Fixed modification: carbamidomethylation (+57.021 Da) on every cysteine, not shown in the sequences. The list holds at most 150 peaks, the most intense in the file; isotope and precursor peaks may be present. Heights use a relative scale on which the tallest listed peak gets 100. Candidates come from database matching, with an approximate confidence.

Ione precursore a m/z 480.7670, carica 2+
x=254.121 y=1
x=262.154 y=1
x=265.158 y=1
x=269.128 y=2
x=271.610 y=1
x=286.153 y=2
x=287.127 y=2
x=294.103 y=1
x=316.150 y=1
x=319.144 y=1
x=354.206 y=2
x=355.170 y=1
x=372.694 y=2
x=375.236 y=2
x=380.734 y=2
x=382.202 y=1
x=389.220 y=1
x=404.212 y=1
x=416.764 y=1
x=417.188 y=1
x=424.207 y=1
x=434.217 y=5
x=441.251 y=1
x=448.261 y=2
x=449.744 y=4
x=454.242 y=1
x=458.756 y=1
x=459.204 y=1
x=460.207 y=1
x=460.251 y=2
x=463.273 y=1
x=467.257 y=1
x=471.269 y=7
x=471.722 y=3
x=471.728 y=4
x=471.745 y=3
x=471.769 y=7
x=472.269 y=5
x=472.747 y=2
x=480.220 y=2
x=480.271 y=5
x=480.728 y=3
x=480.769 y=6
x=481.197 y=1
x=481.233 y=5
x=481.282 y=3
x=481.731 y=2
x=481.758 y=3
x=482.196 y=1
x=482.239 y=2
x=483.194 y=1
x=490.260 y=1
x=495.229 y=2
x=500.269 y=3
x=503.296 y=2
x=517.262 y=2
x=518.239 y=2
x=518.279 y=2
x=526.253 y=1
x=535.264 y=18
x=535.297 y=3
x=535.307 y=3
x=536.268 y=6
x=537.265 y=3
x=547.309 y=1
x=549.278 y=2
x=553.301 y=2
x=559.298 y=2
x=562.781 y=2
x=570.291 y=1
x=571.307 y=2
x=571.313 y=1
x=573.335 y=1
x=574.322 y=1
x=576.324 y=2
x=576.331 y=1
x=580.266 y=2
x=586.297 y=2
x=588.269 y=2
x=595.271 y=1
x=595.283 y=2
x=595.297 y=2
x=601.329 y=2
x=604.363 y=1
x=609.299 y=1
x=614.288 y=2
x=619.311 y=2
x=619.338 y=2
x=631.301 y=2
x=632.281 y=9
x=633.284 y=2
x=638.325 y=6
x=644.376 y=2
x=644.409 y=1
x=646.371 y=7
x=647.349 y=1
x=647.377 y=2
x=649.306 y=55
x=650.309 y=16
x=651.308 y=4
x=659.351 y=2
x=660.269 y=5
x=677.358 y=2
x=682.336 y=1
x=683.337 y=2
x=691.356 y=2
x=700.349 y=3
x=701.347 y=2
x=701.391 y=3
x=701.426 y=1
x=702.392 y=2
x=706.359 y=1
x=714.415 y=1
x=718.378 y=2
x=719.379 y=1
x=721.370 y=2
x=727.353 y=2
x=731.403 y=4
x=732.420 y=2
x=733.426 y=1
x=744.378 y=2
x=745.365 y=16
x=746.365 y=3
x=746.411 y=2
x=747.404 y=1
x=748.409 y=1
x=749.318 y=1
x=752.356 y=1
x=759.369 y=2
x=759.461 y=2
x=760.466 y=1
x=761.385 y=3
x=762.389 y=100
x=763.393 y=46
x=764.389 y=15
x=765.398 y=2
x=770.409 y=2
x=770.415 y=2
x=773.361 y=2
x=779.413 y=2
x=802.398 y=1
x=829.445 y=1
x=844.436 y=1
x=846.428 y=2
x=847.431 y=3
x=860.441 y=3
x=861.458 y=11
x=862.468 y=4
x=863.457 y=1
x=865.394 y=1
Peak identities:
434.217,y3 +MQR
535.264,y4 +T
649.306,y5 +N
762.389,y6 +L
861.458,y7 +V
286.153,y2-NH3
417.188,y3-NH3
518.239,y4-NH3
631.301,y5-H2O
632.281,y5-NH3
316.150,y5-H2O++
744.378,y6-H2O
745.365,y6-NH3
372.694,y6-H2O++
844.436,y7-NH3
480.769,parent++
536.268,y4 isotope
633.284,y5-NH3 isotope
650.309,y5 isotope
651.308,y5 2nd isotope
746.365,y6-NH3 isotope
763.393,y6 isotope
764.389,y6 2nd isotope
765.398,y6 3rd isotope
862.468,y7 isotope
Best match: VVLNTMQR
Probability: 0.99
Lower-ranked matches: none in contention
Precursor error: -2.9 ppm; Cleavages seen: 5 of 7; Neutral mass: 959.519 Da; Order taken from the database: M6-R8

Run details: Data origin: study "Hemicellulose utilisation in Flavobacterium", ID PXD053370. The origin of the sample is Flavobacterium sp. F52. Sample details: material: whole cells; medium: minimal A medium with glucose. Proteolysis: trypsin. Instrument used: Orbitrap Fusion.